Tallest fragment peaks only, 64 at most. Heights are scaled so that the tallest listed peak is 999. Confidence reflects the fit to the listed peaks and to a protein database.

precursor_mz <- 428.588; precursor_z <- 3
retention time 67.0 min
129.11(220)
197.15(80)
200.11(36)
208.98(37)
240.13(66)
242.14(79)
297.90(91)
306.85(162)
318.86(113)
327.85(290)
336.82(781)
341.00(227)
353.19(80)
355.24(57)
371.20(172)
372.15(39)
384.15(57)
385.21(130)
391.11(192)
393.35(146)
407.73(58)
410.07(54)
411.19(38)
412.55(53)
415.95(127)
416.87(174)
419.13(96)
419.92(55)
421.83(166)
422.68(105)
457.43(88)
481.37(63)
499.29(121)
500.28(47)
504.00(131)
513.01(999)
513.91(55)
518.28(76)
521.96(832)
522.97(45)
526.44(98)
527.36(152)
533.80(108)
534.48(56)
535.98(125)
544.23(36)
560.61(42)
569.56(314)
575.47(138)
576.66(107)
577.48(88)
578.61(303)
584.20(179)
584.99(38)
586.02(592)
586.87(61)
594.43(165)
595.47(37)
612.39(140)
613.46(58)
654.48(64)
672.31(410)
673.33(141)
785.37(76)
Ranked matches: {"IKEKLPGYHAK": "very strong"}
Modifications: none | Calculated monoisotopic mass: 1282.7398 Da | Intensity explained: 60% | Bond coverage: 8 of 10 | Observed mass: 1282.742 Da
Peak assignments:
129.11(220) y1-H2O
197.15(80) ?
200.11(36) y2-H2O
208.98(37) ?
240.13(66) ?
242.14(79) b2
297.90(91) b5-H2O 2+
306.85(162) b5 2+
318.86(113) ?
327.85(290) ?
336.82(781) y6 2+
341.00(227) ?
353.19(80) b3-H2O
355.24(57) ?
371.20(172) b3
372.15(39) b3 M+1
384.15(57) ?
385.21(130) ?
391.11(192) y10 3+
393.35(146) y7 2+
407.73(58) ?
410.07(54) ?
411.19(38) ?
412.55(53) ?
415.95(127) ?
416.87(174) ?
419.13(96) ?
419.92(55) ?
421.83(166) ?
422.68(105) ?
457.43(88) y8 2+
481.37(63) b4-H2O
499.29(121) b4
500.28(47) ?
504.00(131) ?
513.01(999) y9-H2O 2+
513.91(55) ?
518.28(76) y4
521.96(832) y9 2+
522.97(45) ?
526.44(98) ?
527.36(152) ?
533.80(108) b9 2+
534.48(56) ?
535.98(125) ?
544.23(36) ?
560.61(42) ?
569.56(314) b10 2+
575.47(138) ?
576.66(107) ?
577.48(88) ?
578.61(303) ?
584.20(179) ?
584.99(38) ?
586.02(592) y10 2+
586.87(61) ?
594.43(165) ?
595.47(37) ?
612.39(140) b5
613.46(58) b5 M+1
654.48(64) ?
672.31(410) y6
673.33(141) y6 M+1
785.37(76) y7

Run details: The sample derives from Lathyrus oleraceus. Recorded for this sample: strain: k-3358 (low responsive); material: root; treatment: Rhizobium leguminosarum bv. viciae RCAM 1026 + arbuscular mycorrhizal fungi; time: 4 weeks growth; medium: non-sterile soil. The proteins were cleaved with trypsin. For these measurements the instrument was LTQ Orbitrap and fragmentation was done by CID. Fragment masses are of low resolution, good to about 0.5 m/z.